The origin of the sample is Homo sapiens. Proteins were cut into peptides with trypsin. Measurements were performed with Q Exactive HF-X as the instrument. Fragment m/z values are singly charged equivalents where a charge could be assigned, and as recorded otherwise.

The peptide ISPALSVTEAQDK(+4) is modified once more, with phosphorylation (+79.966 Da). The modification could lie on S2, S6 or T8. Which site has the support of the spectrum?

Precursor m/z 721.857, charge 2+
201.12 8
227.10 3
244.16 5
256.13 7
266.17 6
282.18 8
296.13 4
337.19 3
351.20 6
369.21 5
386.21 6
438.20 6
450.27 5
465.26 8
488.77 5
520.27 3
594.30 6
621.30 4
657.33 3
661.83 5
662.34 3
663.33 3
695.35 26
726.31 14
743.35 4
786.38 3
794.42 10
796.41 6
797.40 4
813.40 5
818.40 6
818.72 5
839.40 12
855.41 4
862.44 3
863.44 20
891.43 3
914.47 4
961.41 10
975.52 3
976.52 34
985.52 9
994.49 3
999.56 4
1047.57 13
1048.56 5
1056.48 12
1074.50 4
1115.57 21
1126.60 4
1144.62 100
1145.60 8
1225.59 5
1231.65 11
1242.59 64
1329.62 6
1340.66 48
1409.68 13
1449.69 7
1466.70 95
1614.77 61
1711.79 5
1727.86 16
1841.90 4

y6 at 695.35 and y7 at 794.42 can be explained by S6 but not by T8. Placement on S6 fits b2 at 201.12, y8 at 961.41 and y11 at 1242.59; placement on S2 does not. Answer: S6 (ISPALS(ph)VTEAQDK(+4)).

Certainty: 99%
Matched peaks: b2 at 201.12; int SPA at 256.13; y2 at 266.17; int PAL at 282.18; b4-H2O at 351.20; b4 at 369.21; y4 at 465.26; y9-H3PO4++ at 488.77; y5 at 594.30; y6 at 695.35; y7 at 794.42; y8-H3PO4 at 863.44; y8 at 961.41; y9-H3PO4 at 976.52; y10-H3PO4 at 1047.57; y9-H2O at 1056.48; y9 at 1074.50; y11-H3PO4 at 1144.62; y12-H3PO4 at 1231.65; y11 at 1242.59; y12 at 1329.62